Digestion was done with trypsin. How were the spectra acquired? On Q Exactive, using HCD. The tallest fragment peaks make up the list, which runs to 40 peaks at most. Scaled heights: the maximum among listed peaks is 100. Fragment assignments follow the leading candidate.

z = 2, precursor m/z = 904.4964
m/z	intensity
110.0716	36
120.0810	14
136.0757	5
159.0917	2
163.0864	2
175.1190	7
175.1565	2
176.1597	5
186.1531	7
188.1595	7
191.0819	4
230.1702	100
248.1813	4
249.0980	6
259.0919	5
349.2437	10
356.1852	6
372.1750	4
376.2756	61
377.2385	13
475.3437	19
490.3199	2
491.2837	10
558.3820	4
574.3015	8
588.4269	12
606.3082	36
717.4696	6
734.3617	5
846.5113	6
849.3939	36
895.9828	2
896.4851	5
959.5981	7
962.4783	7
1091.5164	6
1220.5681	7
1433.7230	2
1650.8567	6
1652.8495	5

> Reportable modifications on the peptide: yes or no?
Yes, the peptide has a TMT 6/10/11-plex tag on the N-terminus and a TMT 6/10/11-plex tag on K11.

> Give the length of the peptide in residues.
The peptide has 11 residues.

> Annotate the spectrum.
376.2756 -> y1 +K(+229.16), 475.3437 -> y2 +V, 588.4269 -> y3 +I, 717.4696 -> y4 +E, 846.5113 -> y5 +E, 959.5981 -> y6 +I, 377.2385 -> b1 +(+229.16)-F, 491.2837 -> b2 +N, 606.3082 -> b3 +D, 734.3617 -> b4 +Q, 849.3939 -> b5 +D, 962.4783 -> b6 +I, 1091.5164 -> b7 +E, 1220.5681 -> b8 +E, 349.2437 -> a1, 895.9828 -> p-NH3²⁺, 259.0919 -> EE internal, 372.1750 -> IEE internal, 120.0810 -> immonium F, 230.1702 -> whole tag

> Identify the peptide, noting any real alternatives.
(+229.16)-FNDQDIEEIVK(+229.16)
Confidence: high, 99%

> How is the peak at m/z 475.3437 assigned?
m/z 475.3437 is labelled y2, which refers to the last 2 residues (VK), charge 1+.

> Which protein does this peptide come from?
RNA polymerase-associated protein RTF1 homolog (Rtf1, A2AQ19), residues 492 to 502.

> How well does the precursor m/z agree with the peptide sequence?
We calculate m/z 904.4957, so the error is +0.7 ppm.

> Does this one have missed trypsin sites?
None present.